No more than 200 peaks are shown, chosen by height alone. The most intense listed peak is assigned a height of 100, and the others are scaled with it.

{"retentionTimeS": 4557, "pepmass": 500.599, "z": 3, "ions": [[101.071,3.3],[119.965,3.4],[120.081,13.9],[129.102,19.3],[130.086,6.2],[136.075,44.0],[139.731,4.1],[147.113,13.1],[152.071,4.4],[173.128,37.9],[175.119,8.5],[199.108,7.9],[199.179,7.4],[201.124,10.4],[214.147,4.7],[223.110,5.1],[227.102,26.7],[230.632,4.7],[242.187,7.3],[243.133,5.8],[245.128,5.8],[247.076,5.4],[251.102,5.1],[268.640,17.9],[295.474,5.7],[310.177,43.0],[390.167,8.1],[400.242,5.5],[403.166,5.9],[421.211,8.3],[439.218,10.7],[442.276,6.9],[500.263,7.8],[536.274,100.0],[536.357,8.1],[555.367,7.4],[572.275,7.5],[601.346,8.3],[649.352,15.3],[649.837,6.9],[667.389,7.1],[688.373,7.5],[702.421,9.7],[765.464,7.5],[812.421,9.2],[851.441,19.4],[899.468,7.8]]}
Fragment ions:
147.113: y_1
310.177: y_2
439.218: y_3
536.274: y_4
268.640: y_4++
649.352: y_5
812.421: y_6
899.468: y_7
242.187: b_2
601.346: b_5
688.373: b_6
851.441: b_7
129.102: y_1-H2O
130.086: y_1-NH3
421.211: y_3-H2O
173.128: LS-CO internal
199.108: PE-CO internal
201.124: LS internal
223.110: SY-CO internal
227.102: PE internal
247.076: DM internal
251.102: SY internal
390.167: PEY internal
136.075: Imm-Y
Call: LKDMLSYLPEYK
Assignment confidence: secure
Mods: none
Elemental formula: C70H110N14O20S
Monoisotopic mass: 1498.7742 Da
Matched intensity: 75%
Cleavages seen: 8 of 11
Measured neutral mass: 1498.775 Da

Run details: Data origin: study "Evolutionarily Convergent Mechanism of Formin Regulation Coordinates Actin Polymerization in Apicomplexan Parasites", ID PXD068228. The sample derives from Toxoplasma gondii ME49. Experimental condition: strain: ME49; extract: in-gel tryptic digest. The peptides result from digestion with trypsin. Spectra from Orbitrap Eclipse.